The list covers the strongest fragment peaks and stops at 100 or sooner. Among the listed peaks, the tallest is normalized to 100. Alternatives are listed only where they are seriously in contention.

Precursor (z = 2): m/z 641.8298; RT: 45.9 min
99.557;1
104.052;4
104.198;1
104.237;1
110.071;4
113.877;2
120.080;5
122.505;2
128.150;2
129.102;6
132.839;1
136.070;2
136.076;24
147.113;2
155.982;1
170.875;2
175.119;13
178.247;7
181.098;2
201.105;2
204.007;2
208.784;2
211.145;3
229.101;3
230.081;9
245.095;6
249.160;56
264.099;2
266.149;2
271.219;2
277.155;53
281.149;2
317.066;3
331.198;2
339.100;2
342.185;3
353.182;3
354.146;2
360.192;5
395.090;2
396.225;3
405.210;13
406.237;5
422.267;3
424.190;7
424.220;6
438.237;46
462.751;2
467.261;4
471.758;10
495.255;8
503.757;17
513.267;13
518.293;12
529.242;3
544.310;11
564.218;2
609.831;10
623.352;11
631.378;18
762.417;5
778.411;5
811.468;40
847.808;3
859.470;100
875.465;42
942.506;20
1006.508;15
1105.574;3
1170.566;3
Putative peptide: LYMPM(ox)LITER
Confidence in the match: moderate, 80%
Alternative assignments: LYM(ox)PMLITER - very weak, 20%
The site of the modification is ambiguous.
Ions assigned (first sequence):
mz,ion
175.12,y1
405.21,y3
518.29,y4
631.38,y5
778.41,y6
875.47,y7
438.24,y7^2+
1006.51,y8
503.76,y8^2+
277.16,b2
811.47,y7-CH4SO
406.24,y7-CH4SO^2+
942.51,y8-CH4SO
471.76,y8-CH4SO^2+
1105.57,y9-CH4SO
249.16,a2
609.83,p-CH4SO^2+
201.11,MP-CO internal
229.10,MP internal
245.10,PM(ox) internal
104.05,immonium M
136.08,immonium Y

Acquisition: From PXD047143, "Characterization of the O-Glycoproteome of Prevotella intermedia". The origin of the sample is Prevotella intermedia ATCC 25611 = DSM 20706. Conditions of this sample: strain: ATCC 25611. Enzyme used for proteolysis: trypsin. Data were collected on Orbitrap Fusion Lumos.